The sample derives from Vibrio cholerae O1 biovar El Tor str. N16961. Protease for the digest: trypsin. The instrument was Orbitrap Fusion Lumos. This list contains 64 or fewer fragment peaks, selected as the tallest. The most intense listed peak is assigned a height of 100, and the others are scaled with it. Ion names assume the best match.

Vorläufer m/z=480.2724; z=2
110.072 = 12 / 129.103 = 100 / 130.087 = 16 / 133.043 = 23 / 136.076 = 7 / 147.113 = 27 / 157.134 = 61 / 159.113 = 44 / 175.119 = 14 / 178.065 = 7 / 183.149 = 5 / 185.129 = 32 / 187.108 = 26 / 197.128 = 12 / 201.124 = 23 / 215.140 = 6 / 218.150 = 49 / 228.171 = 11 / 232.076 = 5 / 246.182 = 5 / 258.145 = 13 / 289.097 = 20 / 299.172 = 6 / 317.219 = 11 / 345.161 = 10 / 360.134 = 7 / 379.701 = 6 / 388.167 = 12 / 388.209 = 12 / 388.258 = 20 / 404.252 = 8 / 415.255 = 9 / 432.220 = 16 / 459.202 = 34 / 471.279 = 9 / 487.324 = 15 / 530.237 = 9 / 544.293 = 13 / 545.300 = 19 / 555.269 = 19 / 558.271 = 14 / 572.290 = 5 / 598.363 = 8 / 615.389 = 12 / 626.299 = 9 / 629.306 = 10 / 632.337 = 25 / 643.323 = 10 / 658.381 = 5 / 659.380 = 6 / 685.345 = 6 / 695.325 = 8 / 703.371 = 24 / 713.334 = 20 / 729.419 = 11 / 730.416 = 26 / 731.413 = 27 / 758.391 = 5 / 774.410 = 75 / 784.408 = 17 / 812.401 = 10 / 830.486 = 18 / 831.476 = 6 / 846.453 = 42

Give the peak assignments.
y2 218.150 | y3 317.219 | y4 388.258 | y5 487.324 | y6 615.389 | y7++ 388.209 | y8 846.453 | b2 185.129 | b3 345.161 | b5 572.290 | b6 643.323 | y2-NH3 201.124 | y6-NH3 598.363 | y7-NH3 758.391 | y7-NH3++ 379.701 | b6-NH3 626.299 | a2 157.134 | a5 544.293 | int. QVA 299.172 | int. AC(+57.02)Q 360.134 | int. C(+57.02)QV 388.167 | int. AC(+57.02)QV 459.202 | Imm-C(cam) 133.043

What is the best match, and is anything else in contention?
LAC(+57.02)QVAVKA
ID confidence: very strong

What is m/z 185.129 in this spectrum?
The annotation at m/z 185.129 is b2, which stands for the first 2 residues (LA), charge 1+.

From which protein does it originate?
Na(+)-translocating NADH-quinone reductase subunit F (nqrF, Q9X4Q8), residues 109 to 117.

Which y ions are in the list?
y2, y3, y4, y5, y6, y7 and y8.